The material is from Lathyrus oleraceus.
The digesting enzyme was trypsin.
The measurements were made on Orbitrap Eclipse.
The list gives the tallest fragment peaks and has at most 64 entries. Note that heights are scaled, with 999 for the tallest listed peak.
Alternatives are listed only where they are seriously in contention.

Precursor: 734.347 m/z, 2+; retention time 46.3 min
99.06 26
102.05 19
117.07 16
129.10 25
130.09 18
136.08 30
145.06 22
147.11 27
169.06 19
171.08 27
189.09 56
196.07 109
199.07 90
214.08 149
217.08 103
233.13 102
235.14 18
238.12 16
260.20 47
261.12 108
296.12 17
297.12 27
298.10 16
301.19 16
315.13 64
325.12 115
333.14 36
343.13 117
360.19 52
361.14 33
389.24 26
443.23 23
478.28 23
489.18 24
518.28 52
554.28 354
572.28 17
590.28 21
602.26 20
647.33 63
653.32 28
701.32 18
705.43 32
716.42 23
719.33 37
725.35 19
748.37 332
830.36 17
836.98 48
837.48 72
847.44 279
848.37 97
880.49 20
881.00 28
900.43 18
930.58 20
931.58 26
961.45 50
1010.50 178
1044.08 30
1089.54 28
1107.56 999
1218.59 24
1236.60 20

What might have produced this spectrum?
{"GSSEPYVTEEELK": "99%"}

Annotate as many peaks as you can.
147.11 y1, 260.20 y2, 389.24 y3, 518.28 y4, 647.33 y5, 748.37 y6, 847.44 y7, 1010.50 y8, 1107.56 y9, 554.28 y9++, 1236.60 y10, 145.06 b2, 361.14 b4, 129.10 y1-H2O, 130.09 y1-NH3, 1089.54 y9-H2O, 1218.59 y10-H2O, 653.32 y11-H2O++, 214.08 b3-H2O, 343.13 b4-H2O, 117.07 a2, 333.14 a4, 725.35 parent-H2O++, 189.09 SE-CO internal, 199.07 SE-H2O internal, 217.08 SE internal, 233.13 PY-CO internal, 261.12 PY internal, 360.19 PYV internal, 489.18 TEEE internal, 590.28 PYVTE internal, 719.33 PYVTEE internal, 102.05 imm(E), 136.08 imm(Y)

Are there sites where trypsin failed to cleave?
None.

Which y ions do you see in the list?
y1, y2, y3, y4, y5, y6, y7, y8, y9 and y10.